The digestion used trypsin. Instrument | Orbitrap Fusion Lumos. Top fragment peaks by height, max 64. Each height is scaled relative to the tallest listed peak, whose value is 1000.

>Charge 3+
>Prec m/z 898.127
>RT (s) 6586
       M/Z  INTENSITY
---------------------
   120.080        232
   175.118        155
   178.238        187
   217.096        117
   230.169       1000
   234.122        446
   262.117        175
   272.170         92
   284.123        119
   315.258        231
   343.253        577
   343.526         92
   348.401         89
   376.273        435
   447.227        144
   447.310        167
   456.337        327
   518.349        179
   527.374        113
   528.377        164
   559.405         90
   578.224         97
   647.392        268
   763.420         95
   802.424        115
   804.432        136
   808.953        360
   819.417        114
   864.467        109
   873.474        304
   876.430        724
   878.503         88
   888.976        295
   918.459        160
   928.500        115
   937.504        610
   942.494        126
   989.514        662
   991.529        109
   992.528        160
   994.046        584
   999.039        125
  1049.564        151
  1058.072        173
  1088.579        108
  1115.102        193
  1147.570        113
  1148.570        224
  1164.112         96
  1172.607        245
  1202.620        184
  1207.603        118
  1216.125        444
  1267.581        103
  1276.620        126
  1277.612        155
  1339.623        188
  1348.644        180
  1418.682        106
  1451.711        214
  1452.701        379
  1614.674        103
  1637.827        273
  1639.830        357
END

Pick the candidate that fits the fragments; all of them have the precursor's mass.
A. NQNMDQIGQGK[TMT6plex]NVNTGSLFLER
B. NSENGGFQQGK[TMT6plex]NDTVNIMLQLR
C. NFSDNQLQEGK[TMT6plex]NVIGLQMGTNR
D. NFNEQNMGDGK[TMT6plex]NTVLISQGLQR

C fits best.

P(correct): 99%
Fragment ions:
- 175.118: y1 +R
- 447.227: y4 +GTN
- 819.417: y7 +LQM
- 876.430: y8 +G
- 989.514: y9 +I
- 1088.579: y10 +V
- 1202.620: y11 +N
- 808.953: y13++ +GK[TMT6plex]
- 873.474: y14++ +E
- 1115.102: y18++
- 1172.607: y19++ +D
- 1216.125: y20++ +S
- 262.117: b2 +NF
- 578.224: b5 +SDN
- 864.467: y14-H2O++
- 1164.112: y19-NH3++
- 1207.603: y20-NH3++
- 234.122: a2
- 120.080: imm F
- 230.169: tag ion